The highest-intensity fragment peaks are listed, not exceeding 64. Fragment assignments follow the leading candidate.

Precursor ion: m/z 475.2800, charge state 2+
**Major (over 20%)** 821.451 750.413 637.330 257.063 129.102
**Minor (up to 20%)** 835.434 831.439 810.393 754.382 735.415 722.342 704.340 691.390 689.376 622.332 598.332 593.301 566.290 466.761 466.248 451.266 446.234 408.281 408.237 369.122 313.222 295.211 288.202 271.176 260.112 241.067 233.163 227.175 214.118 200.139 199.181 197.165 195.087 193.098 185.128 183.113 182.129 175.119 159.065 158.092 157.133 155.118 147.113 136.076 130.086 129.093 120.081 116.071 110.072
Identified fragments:
175.12  y1 +R
288.20  y2 +I
451.27  y3 +Y
566.29  y4 +D
637.33  y5 +A
750.41  y6 +L
821.45  y7 +A
200.14  b2 +KA
313.22  b3 +L
158.09  y1-NH3
271.18  y2-NH3
182.13  b2-H2O
183.11  b2-NH3
295.21  b3-H2O
466.76  precursor-NH3²⁺
157.13  int. AL-CO
185.13  int. AL
136.08  imm(Y)
Proposed peptide: KALADYIR (prob. 90%)
Mods: none | Chemical formula: C43H72N12O12 | Theoretical neutral mass: 948.5393 Da | Source protein: Endoplasmic reticulum resident protein 44 (ERP44, Q9BS26) | Location: 130-137 | Organism: Homo sapiens

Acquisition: The origin of the sample is Homo sapiens. Fragmentation: HCD.